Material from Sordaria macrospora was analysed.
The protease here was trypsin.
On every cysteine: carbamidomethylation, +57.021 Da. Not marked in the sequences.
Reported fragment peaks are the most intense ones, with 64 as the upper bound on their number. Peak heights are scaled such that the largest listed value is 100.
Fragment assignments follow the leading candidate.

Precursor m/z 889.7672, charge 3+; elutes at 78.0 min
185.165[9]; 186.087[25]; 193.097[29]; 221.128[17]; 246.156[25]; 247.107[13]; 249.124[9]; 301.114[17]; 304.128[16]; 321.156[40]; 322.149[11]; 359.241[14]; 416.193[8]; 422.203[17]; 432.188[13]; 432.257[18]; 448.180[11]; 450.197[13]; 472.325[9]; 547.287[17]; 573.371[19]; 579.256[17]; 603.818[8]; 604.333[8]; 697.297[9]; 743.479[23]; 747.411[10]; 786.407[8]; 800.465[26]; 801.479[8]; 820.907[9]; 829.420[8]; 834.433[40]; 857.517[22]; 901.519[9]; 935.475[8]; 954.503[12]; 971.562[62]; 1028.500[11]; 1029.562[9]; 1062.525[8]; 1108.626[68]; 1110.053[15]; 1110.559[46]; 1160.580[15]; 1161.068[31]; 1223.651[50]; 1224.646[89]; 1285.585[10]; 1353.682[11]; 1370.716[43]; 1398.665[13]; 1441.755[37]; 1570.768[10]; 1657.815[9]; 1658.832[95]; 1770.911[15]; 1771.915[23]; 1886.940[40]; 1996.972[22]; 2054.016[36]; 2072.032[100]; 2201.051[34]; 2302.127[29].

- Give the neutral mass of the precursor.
  2666.280 Da, calculated as (m/z − 1.00728) × 3.

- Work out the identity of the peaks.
  246.156 = y2; 359.241 = y3; 472.325 = y4; 573.371 = y5; 743.479 = y7; 857.517 = y8; 971.562 = y9; 1108.626 = y10; 1223.651 = y11; 1370.716 = y12; 1441.755 = y13; 1657.815 = y15; 829.420 = y15++; 1770.911 = y16; 186.087 = b3; 450.197 = b5; 603.818 = y11-NH3++; 1353.682 = y12-NH3; 820.907 = y15-NH3++; 1996.972 = y18-NH3; 2201.051 = y20-NH3; 2302.127 = y21-NH3; 432.188 = b5-H2O; 579.256 = b6-H2O; 422.203 = a5; 221.128 = int. TF-CO; 249.124 = int. TF; 301.114 = int. GQD; 448.180 = int. FGQD; 1771.915 = y16 isotope

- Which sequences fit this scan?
  GAGYTFGQDISEAFN[+0.9840]HNNGLTLIAR (99%)

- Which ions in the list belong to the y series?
  y2, y3, y4, y5, y7, y8, y9, y10, y11, y12, y13, y15 and y16.

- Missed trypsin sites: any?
  It has none.

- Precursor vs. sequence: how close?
  The calculated m/z is 889.7648, so the error is +2.7 ppm.